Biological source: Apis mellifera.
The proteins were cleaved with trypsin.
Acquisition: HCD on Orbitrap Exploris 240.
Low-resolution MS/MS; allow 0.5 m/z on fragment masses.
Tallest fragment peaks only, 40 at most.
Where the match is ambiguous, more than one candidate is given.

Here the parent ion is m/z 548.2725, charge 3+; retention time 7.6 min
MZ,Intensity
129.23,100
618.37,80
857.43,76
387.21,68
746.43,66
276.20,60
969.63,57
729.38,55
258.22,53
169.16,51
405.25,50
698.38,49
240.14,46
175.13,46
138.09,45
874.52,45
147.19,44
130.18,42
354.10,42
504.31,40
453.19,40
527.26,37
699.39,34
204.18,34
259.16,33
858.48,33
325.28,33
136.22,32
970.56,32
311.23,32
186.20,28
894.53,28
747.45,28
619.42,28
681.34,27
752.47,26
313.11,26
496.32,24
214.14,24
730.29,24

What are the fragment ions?
y1 147.19 | a2 175.13 | y2 276.20 | b3-18 313.11 | y3 405.25 | y4 504.31 | b5 527.26 | y5 618.37 | y5 13C 619.42 | b7-17 681.34 | b7 698.38 | y6 746.43 | y6 13C 747.45 | b8-17 752.47 | y7 874.52

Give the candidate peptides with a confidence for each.
DSKPVNGAQQNVEEK, 0.99

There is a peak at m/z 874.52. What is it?
m/z 874.52, ion y7, the last 7 residues (QQNVEEK), charge 1+.

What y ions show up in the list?
y1, y2, y3, y4, y5, y6 and y7.

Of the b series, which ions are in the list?
b5 and b7.

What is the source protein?
Vacuole membrane protein 1 isoform X1 (551036, A0A7M7IRL1), residues 13 to 27.